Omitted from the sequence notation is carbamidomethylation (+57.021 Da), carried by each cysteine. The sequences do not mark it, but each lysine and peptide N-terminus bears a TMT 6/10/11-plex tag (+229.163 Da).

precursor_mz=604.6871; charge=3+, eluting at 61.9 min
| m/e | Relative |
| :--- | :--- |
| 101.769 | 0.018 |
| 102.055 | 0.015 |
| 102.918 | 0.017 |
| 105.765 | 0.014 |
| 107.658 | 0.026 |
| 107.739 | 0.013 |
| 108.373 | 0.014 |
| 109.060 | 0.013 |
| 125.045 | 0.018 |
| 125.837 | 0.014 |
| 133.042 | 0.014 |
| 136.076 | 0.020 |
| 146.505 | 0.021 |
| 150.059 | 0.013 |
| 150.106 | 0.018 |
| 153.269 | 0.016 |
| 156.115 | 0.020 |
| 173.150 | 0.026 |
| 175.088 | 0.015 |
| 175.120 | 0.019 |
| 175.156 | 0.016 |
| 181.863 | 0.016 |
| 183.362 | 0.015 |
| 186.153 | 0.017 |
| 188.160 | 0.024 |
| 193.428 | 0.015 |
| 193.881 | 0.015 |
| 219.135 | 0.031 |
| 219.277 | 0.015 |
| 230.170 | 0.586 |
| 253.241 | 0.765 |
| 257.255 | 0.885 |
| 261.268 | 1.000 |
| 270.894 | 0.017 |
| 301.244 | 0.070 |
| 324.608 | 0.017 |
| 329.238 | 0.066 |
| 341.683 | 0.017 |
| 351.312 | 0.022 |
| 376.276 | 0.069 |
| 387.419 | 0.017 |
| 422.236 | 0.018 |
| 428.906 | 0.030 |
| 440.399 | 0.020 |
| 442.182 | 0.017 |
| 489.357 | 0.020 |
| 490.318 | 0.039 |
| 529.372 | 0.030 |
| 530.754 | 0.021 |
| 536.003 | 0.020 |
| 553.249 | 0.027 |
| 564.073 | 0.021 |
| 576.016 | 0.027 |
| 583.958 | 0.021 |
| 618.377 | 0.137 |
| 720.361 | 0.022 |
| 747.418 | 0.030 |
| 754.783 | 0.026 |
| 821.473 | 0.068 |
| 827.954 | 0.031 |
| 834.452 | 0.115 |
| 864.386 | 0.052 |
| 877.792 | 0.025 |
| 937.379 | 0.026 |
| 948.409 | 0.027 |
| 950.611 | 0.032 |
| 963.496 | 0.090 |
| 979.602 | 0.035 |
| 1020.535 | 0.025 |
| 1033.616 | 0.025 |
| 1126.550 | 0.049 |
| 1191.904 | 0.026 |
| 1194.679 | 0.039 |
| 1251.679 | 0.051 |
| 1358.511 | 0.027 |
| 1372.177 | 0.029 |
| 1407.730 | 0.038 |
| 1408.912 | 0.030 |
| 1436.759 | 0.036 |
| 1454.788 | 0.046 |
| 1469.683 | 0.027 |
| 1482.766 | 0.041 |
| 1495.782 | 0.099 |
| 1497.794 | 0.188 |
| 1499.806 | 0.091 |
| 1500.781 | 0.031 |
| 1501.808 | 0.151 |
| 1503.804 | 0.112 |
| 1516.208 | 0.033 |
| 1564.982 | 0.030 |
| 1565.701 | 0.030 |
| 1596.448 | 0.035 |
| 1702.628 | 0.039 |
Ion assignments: y1 +K (376.276) | y2 +N (490.318) | y4 +GA (618.377) | y5 +E (747.418) | y6 +S (834.452) | y7 +E (963.496) | y8 +Y (1126.550) | b1 +V (329.238) | b6 (1194.679) | a1 (301.244) | E immonium (102.055) | Y immonium (136.076) | intact tag (230.170)
Candidate sequences: {"VKYESEGANK": 0.90}
Mods: only the fixed ones | Chemical formula: C72[13C]12H137N16[15N]3O24 | Monoisotopic mass: 1811.0397 Da | Matched intensity: 21% | Backbone bonds with an ion: 8 of 9 | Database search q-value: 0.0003 | Residues the ladder does not order: G7-A8

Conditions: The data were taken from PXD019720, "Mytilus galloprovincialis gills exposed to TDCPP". The sample analysed here came from Mytilus galloprovincialis. The sample: run type: fraction series; material: gills; mixed conditions: control, solvent control (acetone) and TDCPP 10 µg/L at 7 and 28 days; extract: high pH reversed-phase peptide fraction; fraction: fraction 5. Digestion was done with trypsin. Instrument | LTQ Orbitrap Elite.